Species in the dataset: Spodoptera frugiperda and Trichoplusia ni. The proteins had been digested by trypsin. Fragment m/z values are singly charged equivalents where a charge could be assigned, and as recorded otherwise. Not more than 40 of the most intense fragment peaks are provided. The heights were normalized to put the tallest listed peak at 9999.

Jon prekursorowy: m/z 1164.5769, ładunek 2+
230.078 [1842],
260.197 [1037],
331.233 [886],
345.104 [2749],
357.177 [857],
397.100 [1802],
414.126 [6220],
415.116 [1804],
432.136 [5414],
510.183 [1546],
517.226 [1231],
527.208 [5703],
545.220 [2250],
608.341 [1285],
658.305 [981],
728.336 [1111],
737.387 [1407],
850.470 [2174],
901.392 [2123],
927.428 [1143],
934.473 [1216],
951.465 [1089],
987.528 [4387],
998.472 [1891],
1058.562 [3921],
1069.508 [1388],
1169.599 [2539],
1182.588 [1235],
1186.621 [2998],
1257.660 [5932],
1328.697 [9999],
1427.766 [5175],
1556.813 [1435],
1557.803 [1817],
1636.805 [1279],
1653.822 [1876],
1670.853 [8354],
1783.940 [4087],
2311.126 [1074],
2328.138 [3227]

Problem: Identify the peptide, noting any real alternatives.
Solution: DNDSIINEVAAQAHLENYALK (prob. 99%)

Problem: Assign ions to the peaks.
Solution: 260.197 is y2; 331.233 is y3; 608.341 is y5; 737.387 is y6; 850.470 is y7; 987.528 is y8; 1058.562 is y9; 1186.621 is y10; 1257.660 is y11; 1328.697 is y12; 1427.766 is y13; 1556.813 is y14; 1670.853 is y15; 1783.940 is y16; 230.078 is b2; 345.104 is b3; 432.136 is b4; 545.220 is b5; 658.305 is b6; 901.392 is b8; 1169.599 is y10-NH3; 1653.822 is y15-NH3; 414.126 is b4-H2O; 527.208 is b5-H2O; 517.226 is a5; 2328.138 is p; 357.177 is internal INE; 1557.803 is y14 M+1

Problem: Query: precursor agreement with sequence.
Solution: The calculated m/z is 1164.5770, so the error is 0.0 ppm.

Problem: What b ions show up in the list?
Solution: b2, b3, b4, b5, b6 and b8.

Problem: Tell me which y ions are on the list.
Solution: y2, y3, y5, y6, y7, y8, y9, y10, y11, y12, y13, y14, y15 and y16.